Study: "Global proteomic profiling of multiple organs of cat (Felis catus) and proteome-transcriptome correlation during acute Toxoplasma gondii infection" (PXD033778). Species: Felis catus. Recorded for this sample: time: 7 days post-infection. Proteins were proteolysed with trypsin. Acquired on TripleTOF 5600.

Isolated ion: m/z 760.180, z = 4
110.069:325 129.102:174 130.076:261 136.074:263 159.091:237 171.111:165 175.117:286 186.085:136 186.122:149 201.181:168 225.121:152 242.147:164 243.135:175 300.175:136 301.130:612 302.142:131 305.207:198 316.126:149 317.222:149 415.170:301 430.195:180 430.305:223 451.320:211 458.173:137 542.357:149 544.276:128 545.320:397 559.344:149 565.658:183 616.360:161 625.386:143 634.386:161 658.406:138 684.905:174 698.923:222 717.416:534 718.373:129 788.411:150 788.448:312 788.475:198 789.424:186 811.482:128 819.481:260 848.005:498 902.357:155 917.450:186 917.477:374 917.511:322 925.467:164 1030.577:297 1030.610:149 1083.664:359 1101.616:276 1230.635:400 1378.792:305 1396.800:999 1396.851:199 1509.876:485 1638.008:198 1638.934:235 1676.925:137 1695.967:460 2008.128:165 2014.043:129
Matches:
  (itraq8)-LRPGLLEPSELQGLEALEATAWALR - 99%
Modifications: an iTRAQ 8-plex tag on the N-terminus
Neutral mass: 3036.691 Da
Ions assigned: 175.117 (y1+ +R), 545.320 (y4+ +WAL), 616.360 (y5+ +A), 717.416 (y6+ +T), 788.448 (y7+ +A), 917.477 (y8+ +E), 1030.577 (y9+ +L), 1101.616 (y10+ +A), 1230.635 (y11+ +E), 1083.664 (b7+), 634.386 (b9++ +PS), 1396.800 (b10+ +E), 1509.876 (b11+ +L), 819.481 (b12++ +Q), 848.005 (b13++ +G), 2008.128 (b16+ +LEA), 625.386 (b9-H2O++), 1378.792 (b10-H2O+), 225.121 (LE-H2O internal), 243.135 (LE internal), 159.091 (immonium W)